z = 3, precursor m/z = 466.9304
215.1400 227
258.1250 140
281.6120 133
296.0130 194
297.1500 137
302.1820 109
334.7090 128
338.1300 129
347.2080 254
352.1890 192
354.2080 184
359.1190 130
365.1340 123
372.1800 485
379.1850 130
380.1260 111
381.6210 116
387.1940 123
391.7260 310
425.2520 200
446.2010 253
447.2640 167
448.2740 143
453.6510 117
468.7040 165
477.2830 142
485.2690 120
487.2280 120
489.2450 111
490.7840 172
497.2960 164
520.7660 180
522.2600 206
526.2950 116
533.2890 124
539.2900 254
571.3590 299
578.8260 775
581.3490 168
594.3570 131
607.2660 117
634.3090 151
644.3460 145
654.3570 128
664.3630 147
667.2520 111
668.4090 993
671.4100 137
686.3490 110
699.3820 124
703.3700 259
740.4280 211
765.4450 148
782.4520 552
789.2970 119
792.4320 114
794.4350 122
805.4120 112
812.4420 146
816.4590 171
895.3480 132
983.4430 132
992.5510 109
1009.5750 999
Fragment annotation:
571.3590 → y5
668.4090 → y6
334.7090 → y6++
782.4520 → y7
391.7260 → y7++
448.2740 → y8++
1009.5750 → y10
578.8260 → y11++
992.5510 → y10-NH3
215.1400 → a2
425.2520 → int(PAKQ)
Hits: {"EIFGGLNPAKQPK": "99%"}
PTMs: none | Theoretical neutral mass: 1397.7667 Da | Explained intensity: 36% | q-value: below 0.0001 | Taxon: Flavobacterium johnsoniae | Measured neutral mass: 1397.769 Da | Residues whose order the peaks leave open: E1-I2, A9-K13

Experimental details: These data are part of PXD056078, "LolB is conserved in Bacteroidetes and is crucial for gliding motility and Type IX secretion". organism=Flavobacterium johnsoniae. Protease for the digest: trypsin. Note that the instrument was timsTOF Pro.